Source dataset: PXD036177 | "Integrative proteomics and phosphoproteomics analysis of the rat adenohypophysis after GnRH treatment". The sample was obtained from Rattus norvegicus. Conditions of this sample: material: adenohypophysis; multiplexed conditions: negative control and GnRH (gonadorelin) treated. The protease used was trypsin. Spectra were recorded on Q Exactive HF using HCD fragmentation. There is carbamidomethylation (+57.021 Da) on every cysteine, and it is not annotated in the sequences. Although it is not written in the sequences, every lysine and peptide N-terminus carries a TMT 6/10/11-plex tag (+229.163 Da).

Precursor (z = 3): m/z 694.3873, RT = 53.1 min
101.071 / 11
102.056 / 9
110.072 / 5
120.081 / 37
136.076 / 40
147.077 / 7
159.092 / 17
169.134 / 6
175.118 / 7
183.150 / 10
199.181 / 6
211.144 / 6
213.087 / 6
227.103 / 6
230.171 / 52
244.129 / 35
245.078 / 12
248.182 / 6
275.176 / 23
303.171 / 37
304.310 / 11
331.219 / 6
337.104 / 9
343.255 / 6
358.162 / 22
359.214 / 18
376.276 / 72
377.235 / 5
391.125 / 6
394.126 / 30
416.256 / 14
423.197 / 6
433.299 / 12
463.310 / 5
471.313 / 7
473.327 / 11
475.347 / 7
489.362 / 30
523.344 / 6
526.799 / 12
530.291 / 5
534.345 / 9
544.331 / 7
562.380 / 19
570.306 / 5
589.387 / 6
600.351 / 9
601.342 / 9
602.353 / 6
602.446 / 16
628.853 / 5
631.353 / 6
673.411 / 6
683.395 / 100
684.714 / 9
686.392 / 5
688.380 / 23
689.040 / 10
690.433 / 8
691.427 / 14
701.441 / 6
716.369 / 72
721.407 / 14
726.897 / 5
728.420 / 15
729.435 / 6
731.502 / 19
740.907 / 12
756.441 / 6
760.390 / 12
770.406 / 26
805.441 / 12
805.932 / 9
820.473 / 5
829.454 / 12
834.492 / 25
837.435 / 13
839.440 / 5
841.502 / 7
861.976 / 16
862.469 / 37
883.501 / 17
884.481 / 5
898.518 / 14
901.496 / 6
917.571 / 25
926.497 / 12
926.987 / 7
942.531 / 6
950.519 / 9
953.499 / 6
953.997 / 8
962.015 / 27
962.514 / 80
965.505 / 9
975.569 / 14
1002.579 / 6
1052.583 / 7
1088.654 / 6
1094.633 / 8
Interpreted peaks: 376.276 [y1], 475.347 [y2], 562.380 [y3], 691.427 [y4], 1052.583 [y7], 526.799 [y7++], 570.306 [y8++], 683.395 [y10++], 740.907 [y11++], 805.441 [y12++], 861.976 [y13++], 359.214 [b1], 601.342 [b3], 716.369 [b4], 829.454 [b5], 942.531 [b6], 673.411 [y4-H2O], 331.219 [a1], 688.380 [parent-H2O+++], 358.162 [internal-LED], 102.056 [imm(E)], 230.171 [whole tag]
Candidate: ELEDLLSPLEESVK plus a sodium ion in place of a proton (+21.982 Da), site not determined
How sure: 0.90
Organism: Rattus norvegicus